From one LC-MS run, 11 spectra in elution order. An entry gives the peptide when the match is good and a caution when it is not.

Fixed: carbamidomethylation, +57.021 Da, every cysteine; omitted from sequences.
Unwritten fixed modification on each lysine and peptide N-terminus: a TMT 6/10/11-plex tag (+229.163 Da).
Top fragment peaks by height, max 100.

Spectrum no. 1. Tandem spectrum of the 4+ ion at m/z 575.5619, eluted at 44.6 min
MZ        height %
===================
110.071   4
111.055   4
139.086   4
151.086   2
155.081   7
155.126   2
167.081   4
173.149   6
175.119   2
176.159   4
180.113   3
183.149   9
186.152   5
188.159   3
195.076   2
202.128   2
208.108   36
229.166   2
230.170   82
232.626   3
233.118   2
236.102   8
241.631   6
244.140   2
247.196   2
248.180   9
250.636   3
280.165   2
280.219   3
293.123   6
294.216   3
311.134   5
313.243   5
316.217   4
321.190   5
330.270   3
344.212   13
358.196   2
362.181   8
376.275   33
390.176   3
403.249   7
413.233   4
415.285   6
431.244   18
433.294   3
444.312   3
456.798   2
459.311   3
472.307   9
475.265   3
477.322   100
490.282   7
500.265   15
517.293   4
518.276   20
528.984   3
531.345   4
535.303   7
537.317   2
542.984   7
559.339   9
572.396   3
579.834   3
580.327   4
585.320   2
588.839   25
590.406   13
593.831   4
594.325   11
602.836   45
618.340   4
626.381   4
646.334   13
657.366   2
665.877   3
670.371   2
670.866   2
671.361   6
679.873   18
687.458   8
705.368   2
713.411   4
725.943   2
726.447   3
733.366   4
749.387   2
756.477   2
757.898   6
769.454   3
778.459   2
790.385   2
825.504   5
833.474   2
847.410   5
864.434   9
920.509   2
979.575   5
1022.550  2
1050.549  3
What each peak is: 376.28 y(1) +K, 477.32 y(2) +T, 590.41 y(3) +I, 687.46 y(4) +P, 344.21 b(1) +N, 431.24 b(2) +S, 518.28 b(3) +S, 646.33 b(4) +Q, 733.37 b(5) +S, 790.39 b(6) +G, 847.41 b(7) +G, 602.84 b(8)^2 +K, 679.87 b(10)^2 +PG, 459.31 y(2)-18, 572.40 y(3)-18, 756.48 y(5)-98, 778.46 y(12)-98^2, 413.23 b(2)-18, 500.27 b(3)-18, 593.83 b(8)-18^2, 594.33 b(8)-17^2, 670.87 b(10)-18^2, 671.36 b(10)-17^2, 757.90 b(12)-98^2, 316.22 a(1), 403.25 a(2), 490.28 a(3), 618.34 a(4), 705.37 a(5), 155.08 int(PG), 415.29 int(GK), 472.31 int(GGK), 559.34 int(SGGK), 230.17 whole tag
Assignment: NSSQSGGKPGSS(ph)PITK (0.85); NSSQSGGKPGS(ph)SPITK (0.10)
Same sequence; the site is what is uncertain.

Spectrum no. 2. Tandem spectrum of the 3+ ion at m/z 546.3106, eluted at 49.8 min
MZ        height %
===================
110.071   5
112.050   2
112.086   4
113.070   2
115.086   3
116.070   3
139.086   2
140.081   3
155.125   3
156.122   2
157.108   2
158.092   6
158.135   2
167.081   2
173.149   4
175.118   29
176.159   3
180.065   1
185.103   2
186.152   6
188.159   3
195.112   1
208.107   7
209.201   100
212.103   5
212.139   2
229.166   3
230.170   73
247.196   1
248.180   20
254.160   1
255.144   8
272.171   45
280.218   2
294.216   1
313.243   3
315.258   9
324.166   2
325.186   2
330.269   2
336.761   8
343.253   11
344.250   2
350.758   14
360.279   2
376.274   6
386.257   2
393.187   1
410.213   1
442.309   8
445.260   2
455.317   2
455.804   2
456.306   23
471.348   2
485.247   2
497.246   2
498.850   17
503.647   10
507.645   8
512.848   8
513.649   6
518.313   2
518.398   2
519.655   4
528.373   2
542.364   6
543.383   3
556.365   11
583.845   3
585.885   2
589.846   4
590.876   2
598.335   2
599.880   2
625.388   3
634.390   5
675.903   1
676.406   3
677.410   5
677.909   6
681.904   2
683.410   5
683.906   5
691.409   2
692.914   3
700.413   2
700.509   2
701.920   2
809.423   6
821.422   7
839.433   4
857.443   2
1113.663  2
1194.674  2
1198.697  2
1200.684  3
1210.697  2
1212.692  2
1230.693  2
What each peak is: 175.12 y(1) +R, 272.17 y(2) +P, 343.25 b(1) +I, 700.51 b(2) +K, 350.76 b(2)^2, 456.31 b(4)^2 +PN, 512.85 b(5)^2 +L, 556.37 b(6)^2 +S, 599.88 b(7)^2 +S, 157.11 y(1)-18, 158.09 y(1)-17, 254.16 y(2)-18, 255.14 y(2)-17, 839.43 y(8)-98, 590.88 b(7)-18^2, 634.39 b(8)-98^2, 315.26 a(1), 513.65 p-98^3, 325.19 int(PNL), 112.09 R-17 immonium, 230.17 whole tag
Assignment: IKPNLSSS(ph)PR (0.90); IKPNLSS(ph)SPR (0.05)
Same sequence; the site is what is uncertain.

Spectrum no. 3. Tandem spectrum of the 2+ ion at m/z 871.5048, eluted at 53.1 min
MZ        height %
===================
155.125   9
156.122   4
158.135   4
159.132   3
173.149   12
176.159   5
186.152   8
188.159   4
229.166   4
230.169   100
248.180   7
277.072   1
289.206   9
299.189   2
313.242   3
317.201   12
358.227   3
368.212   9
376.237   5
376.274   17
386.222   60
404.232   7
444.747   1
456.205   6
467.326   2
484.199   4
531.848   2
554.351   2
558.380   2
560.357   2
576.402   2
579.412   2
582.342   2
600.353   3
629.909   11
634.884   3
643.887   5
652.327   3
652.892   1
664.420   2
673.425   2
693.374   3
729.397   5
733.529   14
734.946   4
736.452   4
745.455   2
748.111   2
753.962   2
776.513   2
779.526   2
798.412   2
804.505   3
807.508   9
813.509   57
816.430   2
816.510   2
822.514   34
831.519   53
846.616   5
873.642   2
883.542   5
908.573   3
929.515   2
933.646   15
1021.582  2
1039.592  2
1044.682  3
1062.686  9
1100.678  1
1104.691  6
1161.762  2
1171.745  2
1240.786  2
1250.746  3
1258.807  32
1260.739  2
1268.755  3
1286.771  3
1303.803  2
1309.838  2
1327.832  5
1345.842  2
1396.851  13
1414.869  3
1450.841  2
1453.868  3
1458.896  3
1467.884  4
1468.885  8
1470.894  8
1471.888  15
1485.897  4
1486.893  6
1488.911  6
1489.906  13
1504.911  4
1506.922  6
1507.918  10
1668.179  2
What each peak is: 376.27 y(1) +K, 733.53 y(2) +K, 846.62 y(3) +L, 933.65 y(4) +S, 467.33 y(4)^2, 1062.69 y(5) +E, 531.85 y(5)^2, 1161.76 y(6) +V, 1258.81 y(7) +P, 629.91 y(7)^2, 317.20 b(1) +S, 484.20 b(2) +S(ph), 1044.68 y(5)-18, 1240.79 y(7)-18, 1327.83 y(8)-98, 664.42 y(8)-98^2, 386.22 b(2)-98, 582.34 b(4)-98, 798.41 b(6)-98, 1268.76 b(8)-98, 634.88 b(8)-98^2, 289.21 a(1), 456.21 a(2), 822.51 p-98^2, 558.38 int(SLK), 883.54 int(PVESLK), 230.17 whole tag
Assignment: SS(ph)PVESLKK (0.98)

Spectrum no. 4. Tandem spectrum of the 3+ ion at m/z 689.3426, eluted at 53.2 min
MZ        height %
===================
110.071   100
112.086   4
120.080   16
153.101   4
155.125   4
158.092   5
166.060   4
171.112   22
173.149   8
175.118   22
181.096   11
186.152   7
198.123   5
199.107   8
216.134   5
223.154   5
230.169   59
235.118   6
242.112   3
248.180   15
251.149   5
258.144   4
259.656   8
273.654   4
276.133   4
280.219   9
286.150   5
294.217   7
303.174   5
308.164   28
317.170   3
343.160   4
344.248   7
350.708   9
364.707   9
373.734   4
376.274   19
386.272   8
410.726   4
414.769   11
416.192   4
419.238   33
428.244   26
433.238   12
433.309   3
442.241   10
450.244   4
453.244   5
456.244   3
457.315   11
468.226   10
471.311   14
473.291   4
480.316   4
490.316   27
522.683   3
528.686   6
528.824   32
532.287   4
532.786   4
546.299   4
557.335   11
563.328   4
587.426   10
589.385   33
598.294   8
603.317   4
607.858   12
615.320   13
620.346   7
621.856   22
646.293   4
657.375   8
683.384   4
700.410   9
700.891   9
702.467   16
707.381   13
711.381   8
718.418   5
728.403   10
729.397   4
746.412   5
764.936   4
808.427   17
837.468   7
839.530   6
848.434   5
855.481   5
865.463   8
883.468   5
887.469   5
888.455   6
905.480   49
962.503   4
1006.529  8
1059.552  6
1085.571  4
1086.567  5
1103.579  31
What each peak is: 175.12 y(1) +R, 303.17 y(2) +Q, 450.24 y(3) +F, 563.33 y(4) +L, 620.35 y(5) +G, 707.38 y(6) +S, 808.43 y(7) +T, 905.48 y(8) +P, 453.24 y(8)^2, 1006.53 y(9) +T, 1103.58 y(10) +P, 386.27 b(1) +R, 546.30 b(2) +C, 273.65 b(2)^2, 158.09 y(1)-17, 286.15 y(2)-17, 603.32 y(5)-17, 887.47 y(8)-18, 888.46 y(8)-17, 1085.57 y(10)-18, 615.32 b(3)-98, 308.16 b(3)-98^2, 728.40 b(4)-98, 364.71 b(4)-98^2, 865.46 b(5)-98, 433.24 b(5)-98^2, 532.29 b(7)-98^2, 258.14 int(SGL), 343.16 int(PTSG), 456.24 int(PTSGL), 110.07 H immonium, 112.09 R-17 immonium, 120.08 F immonium, 230.17 whole tag, 532.79 b(7)-98^2 13C, 1086.57 y(10)-18 13C
Assignment: RCS(ph)LHPTPTSGLFQR (0.99)

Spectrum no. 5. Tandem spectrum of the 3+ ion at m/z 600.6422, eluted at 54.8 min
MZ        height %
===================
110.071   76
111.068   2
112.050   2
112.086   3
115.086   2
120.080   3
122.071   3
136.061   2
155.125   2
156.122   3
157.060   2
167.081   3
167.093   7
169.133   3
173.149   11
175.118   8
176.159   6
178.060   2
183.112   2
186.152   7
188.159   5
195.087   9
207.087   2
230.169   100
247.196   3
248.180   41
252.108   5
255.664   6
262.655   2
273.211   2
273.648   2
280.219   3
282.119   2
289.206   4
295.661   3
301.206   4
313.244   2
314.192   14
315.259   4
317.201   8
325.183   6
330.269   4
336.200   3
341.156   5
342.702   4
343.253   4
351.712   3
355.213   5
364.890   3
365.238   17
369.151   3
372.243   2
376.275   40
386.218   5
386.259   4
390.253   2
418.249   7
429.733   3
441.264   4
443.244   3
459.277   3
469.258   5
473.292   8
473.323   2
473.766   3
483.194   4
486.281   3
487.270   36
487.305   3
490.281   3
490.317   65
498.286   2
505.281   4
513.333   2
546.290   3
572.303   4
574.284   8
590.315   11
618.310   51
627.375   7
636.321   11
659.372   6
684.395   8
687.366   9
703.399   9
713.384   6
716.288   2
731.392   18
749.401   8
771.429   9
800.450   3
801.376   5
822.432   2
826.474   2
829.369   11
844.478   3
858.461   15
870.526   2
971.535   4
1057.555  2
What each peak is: 376.28 y(1) +K, 490.32 y(2) +N, 627.38 y(3) +H, 314.19 y(3)^2, 684.40 y(4) +G, 342.70 y(4)^2, 771.43 y(5) +S, 386.22 y(5)^2, 858.46 y(6) +S, 429.73 y(6)^2, 317.20 b(1) +S, 418.25 b(2) +T, 716.29 b(4) +S(ph)M, 829.37 b(5) +L, 473.29 y(2)-17, 487.27 b(3)-98, 618.31 b(4)-98, 731.39 b(5)-98, 844.48 b(6)-98, 289.21 a(1), 390.25 a(2), 801.38 a(5), 167.09 int(GH-28), 195.09 int(GH), 252.11 int(HN), 282.12 int(SGH), 369.15 int(SSGH), 110.07 H immonium, 230.17 whole tag
Assignment: STS(ph)MLISSGHNK (0.98)

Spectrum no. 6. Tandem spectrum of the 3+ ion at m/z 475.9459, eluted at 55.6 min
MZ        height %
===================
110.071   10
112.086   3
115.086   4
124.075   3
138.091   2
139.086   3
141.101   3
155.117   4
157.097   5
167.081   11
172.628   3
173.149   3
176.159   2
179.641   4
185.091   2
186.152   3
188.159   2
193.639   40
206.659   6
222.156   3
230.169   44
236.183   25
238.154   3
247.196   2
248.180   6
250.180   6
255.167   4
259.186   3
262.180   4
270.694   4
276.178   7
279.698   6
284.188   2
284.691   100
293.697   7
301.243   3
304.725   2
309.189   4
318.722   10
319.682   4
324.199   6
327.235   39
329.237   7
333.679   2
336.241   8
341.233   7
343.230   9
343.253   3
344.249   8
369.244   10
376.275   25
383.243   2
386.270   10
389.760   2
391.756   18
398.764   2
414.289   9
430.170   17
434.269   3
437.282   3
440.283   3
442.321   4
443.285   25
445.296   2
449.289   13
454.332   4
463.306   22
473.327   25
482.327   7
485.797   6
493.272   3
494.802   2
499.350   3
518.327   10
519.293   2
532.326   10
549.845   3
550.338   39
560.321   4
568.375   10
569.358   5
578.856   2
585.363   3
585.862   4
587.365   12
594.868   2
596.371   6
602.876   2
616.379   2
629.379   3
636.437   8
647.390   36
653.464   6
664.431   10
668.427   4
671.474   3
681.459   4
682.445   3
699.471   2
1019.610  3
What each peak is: 376.28 y(1) +K, 463.31 y(2) +S, 550.34 y(3) +S, 647.39 y(4) +P, 324.20 y(4)^2, 386.27 b(1) +R, 193.64 b(1)^2, 499.35 b(2) +L, 250.18 b(2)^2, 333.68 b(3)^2 +S(ph), 445.30 y(2)-18, 532.33 y(3)-18, 629.38 y(4)-18, 482.33 b(2)-17, 568.38 b(3)-98, 284.69 b(3)-98^2, 681.46 b(4)-98, 341.23 b(4)-98^2, 389.76 b(5)-98^2, 443.29 p-98^3, 157.10 int(PS-28), 167.08 int(PS-18), 185.09 int(PS), 112.09 R-17 immonium, 230.17 whole tag
Assignment: RLS(ph)LPSSK (0.99)

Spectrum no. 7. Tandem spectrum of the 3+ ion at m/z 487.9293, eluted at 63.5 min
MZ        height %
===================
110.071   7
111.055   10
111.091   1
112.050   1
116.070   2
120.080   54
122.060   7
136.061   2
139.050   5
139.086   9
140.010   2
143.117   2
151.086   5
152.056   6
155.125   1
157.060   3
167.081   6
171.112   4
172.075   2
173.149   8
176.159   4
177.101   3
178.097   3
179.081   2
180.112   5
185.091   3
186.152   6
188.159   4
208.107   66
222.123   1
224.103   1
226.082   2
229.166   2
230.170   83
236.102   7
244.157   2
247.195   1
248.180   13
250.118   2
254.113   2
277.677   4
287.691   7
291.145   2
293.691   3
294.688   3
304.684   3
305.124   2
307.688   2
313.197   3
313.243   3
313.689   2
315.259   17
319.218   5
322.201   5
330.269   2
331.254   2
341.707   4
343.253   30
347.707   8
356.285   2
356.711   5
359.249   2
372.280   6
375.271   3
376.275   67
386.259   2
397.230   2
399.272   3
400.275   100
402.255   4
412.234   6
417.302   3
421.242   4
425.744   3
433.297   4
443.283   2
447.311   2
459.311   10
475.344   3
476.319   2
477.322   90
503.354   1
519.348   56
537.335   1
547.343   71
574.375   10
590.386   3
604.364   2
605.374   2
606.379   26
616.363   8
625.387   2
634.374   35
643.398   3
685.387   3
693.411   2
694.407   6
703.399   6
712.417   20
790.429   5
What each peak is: 376.28 y(1) +K, 477.32 y(2) +T, 574.38 y(3) +P, 287.69 y(3)^2, 343.25 b(1) +L, 400.28 b(2) +G, 547.34 b(3) +F, 634.37 b(4) +S, 359.25 y(1)-17, 459.31 y(2)-18, 643.40 y(4)-98, 322.20 y(4)-98^2, 616.36 b(4)-18, 703.40 b(5)-18, 790.43 b(6)-98, 315.26 a(1), 372.28 a(2), 519.35 a(3), 606.38 a(4), 120.08 F immonium, 230.17 whole tag
Assignment: LGFSSS(ph)PTK (0.95)

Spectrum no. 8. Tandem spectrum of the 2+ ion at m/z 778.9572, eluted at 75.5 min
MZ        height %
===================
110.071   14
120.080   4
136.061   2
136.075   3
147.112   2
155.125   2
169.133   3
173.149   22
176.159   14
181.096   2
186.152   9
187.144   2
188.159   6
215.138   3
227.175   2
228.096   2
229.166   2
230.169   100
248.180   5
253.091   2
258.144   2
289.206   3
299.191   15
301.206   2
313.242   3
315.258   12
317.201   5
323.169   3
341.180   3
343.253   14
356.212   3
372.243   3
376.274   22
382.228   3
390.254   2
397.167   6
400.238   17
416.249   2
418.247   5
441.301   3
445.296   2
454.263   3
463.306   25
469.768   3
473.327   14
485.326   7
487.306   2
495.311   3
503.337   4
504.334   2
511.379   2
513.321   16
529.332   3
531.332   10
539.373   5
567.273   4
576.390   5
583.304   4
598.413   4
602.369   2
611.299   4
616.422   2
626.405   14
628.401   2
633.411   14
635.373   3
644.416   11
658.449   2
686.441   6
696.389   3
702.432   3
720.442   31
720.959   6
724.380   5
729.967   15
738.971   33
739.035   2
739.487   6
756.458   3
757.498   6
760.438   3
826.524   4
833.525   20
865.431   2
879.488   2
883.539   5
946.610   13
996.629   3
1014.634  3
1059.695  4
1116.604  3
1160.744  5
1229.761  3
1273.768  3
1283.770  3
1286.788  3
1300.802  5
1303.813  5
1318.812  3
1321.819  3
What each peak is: 376.27 y(1) +K, 463.31 y(2) +S, 576.39 y(3) +I, 633.41 y(4) +G, 720.44 y(5) +S, 833.53 y(6) +I, 946.61 y(7) +I, 1059.70 y(8) +I, 1160.74 y(9) +T, 397.17 b(1) +S(ph), 611.30 b(3) +TI, 724.38 b(4) +I, 445.30 y(2)-18, 702.43 y(5)-18, 400.24 b(2)-98, 513.32 b(3)-98, 626.41 b(4)-98, 739.49 b(5)-98, 826.52 b(6)-98, 883.54 b(7)-98, 996.63 b(8)-98, 583.30 a(3), 696.39 a(4), 729.97 p-98^2, 258.14 int(ISG), 230.17 whole tag
Assignment: S(ph)TIIISGISK (0.98)

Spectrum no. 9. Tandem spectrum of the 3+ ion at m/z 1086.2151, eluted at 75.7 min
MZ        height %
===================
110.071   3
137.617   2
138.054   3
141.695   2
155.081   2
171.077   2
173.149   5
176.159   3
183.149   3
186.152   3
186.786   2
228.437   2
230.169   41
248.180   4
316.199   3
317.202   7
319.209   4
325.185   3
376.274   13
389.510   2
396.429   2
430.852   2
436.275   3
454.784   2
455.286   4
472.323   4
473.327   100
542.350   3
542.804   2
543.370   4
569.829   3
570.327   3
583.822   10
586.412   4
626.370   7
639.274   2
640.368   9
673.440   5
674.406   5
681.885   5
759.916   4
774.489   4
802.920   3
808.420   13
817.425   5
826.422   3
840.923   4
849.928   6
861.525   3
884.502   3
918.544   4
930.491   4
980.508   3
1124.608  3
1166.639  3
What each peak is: 376.27 y(1) +K, 473.33 y(2) +P, 586.41 y(3) +I, 673.44 y(4) +S, 774.49 y(5) +T, 861.53 y(6) +S, 918.54 y(7) +G, 317.20 b(1) +S, 454.78 b(4)^2 +FSK, 1166.64 b(6) +EE, 583.82 b(6)^2, 640.37 b(7)^2 +L, 436.28 a(2), 230.17 whole tag
Assignment: SFSKEELM(ox)SSDLEET(ph)AGSTSIPK (0.40); SFSKEELM(ox)SS(ph)DLEETAGSTSIPK (0.30); SFSKEELM(ox)S(ph)SDLEETAGSTSIPK (0.25)
Same sequence; the site is what is uncertain.

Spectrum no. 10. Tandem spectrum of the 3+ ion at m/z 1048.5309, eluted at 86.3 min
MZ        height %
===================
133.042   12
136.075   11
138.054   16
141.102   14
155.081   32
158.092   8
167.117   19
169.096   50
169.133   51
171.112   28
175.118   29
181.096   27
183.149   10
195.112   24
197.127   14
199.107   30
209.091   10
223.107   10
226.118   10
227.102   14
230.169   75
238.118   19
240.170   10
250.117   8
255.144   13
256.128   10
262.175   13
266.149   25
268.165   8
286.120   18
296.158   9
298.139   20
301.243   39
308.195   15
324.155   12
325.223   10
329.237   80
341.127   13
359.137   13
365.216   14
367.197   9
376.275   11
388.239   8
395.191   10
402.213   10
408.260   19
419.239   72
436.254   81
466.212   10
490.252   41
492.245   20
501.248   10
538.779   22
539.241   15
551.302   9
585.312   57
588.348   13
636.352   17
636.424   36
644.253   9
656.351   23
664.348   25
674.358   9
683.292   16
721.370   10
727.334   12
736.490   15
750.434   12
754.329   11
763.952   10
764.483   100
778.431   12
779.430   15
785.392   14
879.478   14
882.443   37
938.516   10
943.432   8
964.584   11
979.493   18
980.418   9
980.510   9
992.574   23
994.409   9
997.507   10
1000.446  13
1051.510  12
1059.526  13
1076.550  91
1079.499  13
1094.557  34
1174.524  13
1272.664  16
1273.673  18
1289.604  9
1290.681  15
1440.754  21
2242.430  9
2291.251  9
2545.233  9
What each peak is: 175.12 y(1) +R, 419.24 y(3) +PF, 683.29 y(5) +PS(ph), 754.33 y(6) +A, 980.42 y(8) +PE, 539.24 y(9)^2 +P, 1174.52 y(10) +P, 329.24 b(1) +V, 636.42 b(4) +PPL, 764.48 b(5) +Q, 992.57 b(7) +PM, 158.09 y(1)-17, 402.21 y(3)-17, 585.31 y(5)-98, 656.35 y(6)-98, 785.39 y(7)-98, 882.44 y(8)-98, 979.49 y(9)-98, 490.25 y(9)-98^2, 1076.55 y(10)-98, 538.78 y(10)-98^2, 1272.66 y(12)-98, 1440.75 y(14)-98, 301.24 a(1), 736.49 a(5), 964.58 a(7), 238.12 int(GPT-18), 256.13 int(GPT), 266.15 int(PAP), 268.17 int(APV), 286.12 int(PMG), 296.16 int(PTP), 298.14 int(PEA), 308.20 int(PPL), 324.16 int(PPE), 341.13 int(PTC-18), 359.14 int(PTC), 365.22 int(PAPV), 367.20 int(PTPA), 395.19 int(PPEA), 436.25 int(PPLQ), 492.25 int(PPPEA), 644.25 int(PMGPTC), 664.35 int(PPLQPM), 133.04 C(cam) immonium, 230.17 whole tag, 1273.67 y(12)-98 13C
Assignment: VPPLQPMGPTCPTPAPVPPPEAPS(ph)PFR (0.99)

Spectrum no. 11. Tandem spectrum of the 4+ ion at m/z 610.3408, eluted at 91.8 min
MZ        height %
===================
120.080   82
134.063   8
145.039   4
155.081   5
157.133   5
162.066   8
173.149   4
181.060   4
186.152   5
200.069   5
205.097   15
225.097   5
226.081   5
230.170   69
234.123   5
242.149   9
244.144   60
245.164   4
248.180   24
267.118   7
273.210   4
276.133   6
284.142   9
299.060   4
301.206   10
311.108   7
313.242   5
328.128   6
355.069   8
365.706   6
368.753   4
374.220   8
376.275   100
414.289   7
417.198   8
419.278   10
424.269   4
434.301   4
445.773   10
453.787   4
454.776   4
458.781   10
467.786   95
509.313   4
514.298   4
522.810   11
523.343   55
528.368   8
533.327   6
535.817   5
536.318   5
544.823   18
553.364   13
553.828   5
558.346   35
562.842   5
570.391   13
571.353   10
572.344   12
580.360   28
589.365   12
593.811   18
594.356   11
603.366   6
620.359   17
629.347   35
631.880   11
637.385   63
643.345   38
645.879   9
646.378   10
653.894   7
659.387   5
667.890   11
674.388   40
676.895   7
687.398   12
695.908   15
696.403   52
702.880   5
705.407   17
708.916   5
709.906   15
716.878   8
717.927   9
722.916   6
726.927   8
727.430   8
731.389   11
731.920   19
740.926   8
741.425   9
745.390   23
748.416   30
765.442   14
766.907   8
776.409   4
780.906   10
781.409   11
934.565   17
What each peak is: 376.28 y(1) +K, 523.34 y(2) +F, 637.39 y(3) +N, 765.44 y(4) +Q, 301.21 b(1) +A, 414.29 b(2) +L, 570.39 b(3) +R, 593.81 b(9)^2, 643.35 b(10)^2 +V, 716.88 b(11)^2 +F, 745.39 b(12)^2 +G, 780.91 b(13)^2 +A, 620.36 y(3)-17, 748.42 y(4)-17, 553.36 b(3)-17, 424.27 b(6)-98^2, 934.57 b(7)-98, 467.79 b(7)-98^2, 544.82 b(9)-98^2, 594.36 b(10)-98^2, 667.89 b(11)-98^2, 696.40 b(12)-98^2, 731.92 b(13)-98^2, 273.21 a(1), 155.08 int(PG), 205.10 int(FG), 242.15 int(LQ), 276.13 int(FGA), 120.08 F immonium, 230.17 whole tag, 781.41 b(13)^2 13C
Assignment: ALRPPT(ph)SPGVFGALQNFK (0.50); ALRPPTS(ph)PGVFGALQNFK (0.45)
Same sequence; the site is what is uncertain.

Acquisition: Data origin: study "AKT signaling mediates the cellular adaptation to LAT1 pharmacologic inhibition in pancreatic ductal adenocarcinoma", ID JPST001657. Taxon: Homo sapiens. The study asks how pancreatic cancer cells adapt to pharmacologic inhibition of the amino acid transporter LAT1. MIA PaCa-2 cells were treated with the LAT1 inhibitor JPH203, and a second experiment combined it with the AKT inhibitor MK-2206. Each experiment is one TMT-multiplexed set: the phosphoproteomics set was enriched by IMAC and run as several fractions, and the combination set was run as two runs. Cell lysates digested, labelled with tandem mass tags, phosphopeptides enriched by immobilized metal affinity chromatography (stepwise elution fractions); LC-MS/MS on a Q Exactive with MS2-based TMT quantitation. Peptides were produced with trypsin as the protease. The instrument was Q Exactive.